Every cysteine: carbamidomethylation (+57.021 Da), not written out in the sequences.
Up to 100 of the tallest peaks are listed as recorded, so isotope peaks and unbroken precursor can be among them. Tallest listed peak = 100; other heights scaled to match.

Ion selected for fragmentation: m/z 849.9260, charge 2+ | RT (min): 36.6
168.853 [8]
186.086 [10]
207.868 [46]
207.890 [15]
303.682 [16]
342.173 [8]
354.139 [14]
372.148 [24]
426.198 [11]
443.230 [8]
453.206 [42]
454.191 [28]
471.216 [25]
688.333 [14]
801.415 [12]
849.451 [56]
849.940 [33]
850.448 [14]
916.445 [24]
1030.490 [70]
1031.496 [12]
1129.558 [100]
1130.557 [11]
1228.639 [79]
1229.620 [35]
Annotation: 186.09 AN internal, 342.17 GANV internal, 354.14 b4-H2O, 372.15 b4, 453.21 b5-H2O, 454.19 b5-NH3, 471.22 b5, 688.33 y7, 801.42 y8, 916.45 y9, 1030.49 y10, 1031.50 y10 isotope, 1129.56 y11, 1130.56 y11 isotope, 1228.64 y12
ID: EGANVVVNDLNGAAAER
Probability correct: 90%
Also possible: nothing close
Modifications: none
Molecular formula: C69H115N23O27
Calculated monoisotopic mass: 1697.8333 Da
Explained intensity: 66%
Backbone bonds with an ion: 7 of 16
Residues the ladder does not order: E1-N4, N11-R17

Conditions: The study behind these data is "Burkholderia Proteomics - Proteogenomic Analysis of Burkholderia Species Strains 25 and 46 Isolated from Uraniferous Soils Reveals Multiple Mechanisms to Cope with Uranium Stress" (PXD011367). Origin (species): Burkholderia sp. H5.7(2011). Conditions of this sample: strain: SRS-46; genome: SAMN08567954; material: cells; treatment: untreated (no uranium); dose: 0 µM uranium; time: 1 day; medium: 4 M medium with 0.04% yeast extract. The sample was digested using trypsin. MS instrument: Q Exactive.